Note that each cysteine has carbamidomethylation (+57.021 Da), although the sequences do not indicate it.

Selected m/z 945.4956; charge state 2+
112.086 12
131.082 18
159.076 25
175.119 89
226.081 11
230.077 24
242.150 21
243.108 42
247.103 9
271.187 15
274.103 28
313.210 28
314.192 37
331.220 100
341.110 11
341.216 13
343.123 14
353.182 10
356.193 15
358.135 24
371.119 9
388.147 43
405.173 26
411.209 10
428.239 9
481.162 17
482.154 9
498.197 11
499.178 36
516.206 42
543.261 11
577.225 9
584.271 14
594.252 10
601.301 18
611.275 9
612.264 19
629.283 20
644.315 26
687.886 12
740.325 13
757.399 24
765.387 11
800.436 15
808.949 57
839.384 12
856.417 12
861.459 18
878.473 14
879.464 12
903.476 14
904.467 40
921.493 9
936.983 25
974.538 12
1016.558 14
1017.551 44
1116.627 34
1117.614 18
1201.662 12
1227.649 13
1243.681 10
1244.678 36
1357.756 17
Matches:
  SADNQLQVIFITNDRR (prob. 99%)
Molecular formula: C80H132N26O27 | Calculated monoisotopic mass: 1888.9755 Da | Matched intensity: 78% | Measured neutral mass: 1888.977 Da
Assignments: 175.12: y1, 331.22: y2, 921.49: y7, 808.95: y13(2+), 159.08: b2, 274.10: b3, 388.15: b4, 516.21: b5, 629.28: b6, 856.42: b8, 313.21: y2-18, 314.19: y2-17, 428.24: y3-18, 543.26: y4-17, 644.32: y5-17, 757.40: y6-17, 903.48: y7-18, 904.47: y7-17, 1016.56: y8-18, 1017.55: y8-17, 1116.63: y9-17, 1243.68: y10-18, 1244.68: y10-17, 1357.76: y11-17, 800.44: y13-17(2+), 371.12: b4-17, 498.20: b5-18, 499.18: b5-17, 611.28: b6-18, 612.26: b6-17, 740.33: b7-17, 839.38: b8-17, 131.08: a2, 936.98: precursor-17(2+), 230.08: internal DN, 242.15: internal QL, 243.11: internal NQ, 341.22: internal LQV, 356.19: internal NQL, 358.14: internal DNQ, 112.09: imm R-17

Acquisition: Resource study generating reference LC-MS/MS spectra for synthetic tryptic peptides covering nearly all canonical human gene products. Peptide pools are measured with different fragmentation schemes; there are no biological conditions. Sample details: run type: standard. Fragmented by HCD. Source: synthetic peptides.